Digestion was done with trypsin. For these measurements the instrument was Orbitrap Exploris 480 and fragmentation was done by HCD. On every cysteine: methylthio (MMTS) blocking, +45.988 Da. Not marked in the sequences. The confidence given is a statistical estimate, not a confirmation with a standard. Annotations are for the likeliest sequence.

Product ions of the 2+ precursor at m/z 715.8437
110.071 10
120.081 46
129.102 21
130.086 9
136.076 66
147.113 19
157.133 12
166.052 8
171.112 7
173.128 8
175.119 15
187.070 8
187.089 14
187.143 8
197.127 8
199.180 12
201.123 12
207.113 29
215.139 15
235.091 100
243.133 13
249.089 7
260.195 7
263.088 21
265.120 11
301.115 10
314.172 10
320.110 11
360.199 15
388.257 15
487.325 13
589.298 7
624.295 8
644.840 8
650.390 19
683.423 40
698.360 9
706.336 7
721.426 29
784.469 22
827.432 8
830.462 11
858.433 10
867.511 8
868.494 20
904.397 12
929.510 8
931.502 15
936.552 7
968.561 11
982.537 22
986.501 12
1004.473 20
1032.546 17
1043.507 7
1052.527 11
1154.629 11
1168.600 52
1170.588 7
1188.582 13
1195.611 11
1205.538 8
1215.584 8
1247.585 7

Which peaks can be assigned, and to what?
y1 +K at 147.113 | y2 +I at 260.195 | y3 +Q at 388.257 | y4 +V at 487.325 | y5 +Y at 650.390 | y6 +A at 721.426 | y7 +F at 868.494 | y8 +N at 982.537 | y10 +GE at 1168.600 | b2 +CI at 263.088 | b3 +G at 320.110 | y1-H2O at 129.102 | y1-NH3 at 130.086 | a2 at 235.091 | internal-IG at 171.112 | internal-GE at 187.070 | internal-GEN at 301.115 | F immonium at 120.081 | Y immonium at 136.076

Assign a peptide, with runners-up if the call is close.
CIGENFAYVQIK (confidence 99%)

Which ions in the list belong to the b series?
b2 and b3.